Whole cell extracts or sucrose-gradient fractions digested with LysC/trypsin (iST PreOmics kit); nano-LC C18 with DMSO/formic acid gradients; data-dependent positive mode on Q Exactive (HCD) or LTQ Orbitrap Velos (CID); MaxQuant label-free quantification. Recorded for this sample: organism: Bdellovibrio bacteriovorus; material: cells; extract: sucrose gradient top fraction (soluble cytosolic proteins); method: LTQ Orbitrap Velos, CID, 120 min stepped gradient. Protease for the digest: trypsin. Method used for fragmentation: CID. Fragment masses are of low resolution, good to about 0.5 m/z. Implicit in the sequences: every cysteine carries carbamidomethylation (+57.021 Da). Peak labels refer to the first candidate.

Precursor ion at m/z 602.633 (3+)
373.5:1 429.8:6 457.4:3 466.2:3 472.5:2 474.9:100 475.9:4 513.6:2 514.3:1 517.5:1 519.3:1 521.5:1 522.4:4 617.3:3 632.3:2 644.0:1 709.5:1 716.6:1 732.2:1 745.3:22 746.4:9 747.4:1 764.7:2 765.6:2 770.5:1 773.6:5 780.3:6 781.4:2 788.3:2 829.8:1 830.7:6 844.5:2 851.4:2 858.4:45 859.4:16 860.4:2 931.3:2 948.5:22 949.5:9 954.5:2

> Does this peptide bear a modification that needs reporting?
No, nothing to report.

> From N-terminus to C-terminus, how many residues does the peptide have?
Its length is 14 residues.

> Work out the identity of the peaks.
y5 = 617.3, y6 = 780.3, y7 = 851.4, y8 = 948.5, y8++ = 474.9, b5 = 745.3, b6 = 858.4, b6++ = 429.8, b12++ = 773.6, y9-H2O++ = 522.4, b5 M+1 = 746.4, y6 M+1 = 781.4, b6 M+1 = 859.4, y8 M+1 = 949.5

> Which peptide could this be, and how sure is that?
{"RYFDYIPAYENLNK": "99%"}

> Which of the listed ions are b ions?
b5, b6 and b12.

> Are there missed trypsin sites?
1, namely after R1.

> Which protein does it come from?
Cytochrome c oxidase subunit 1 (B9G79_16885, A0A1Z3NCB6, Bdellovibrio bacteriovorus), residues 457 to 470.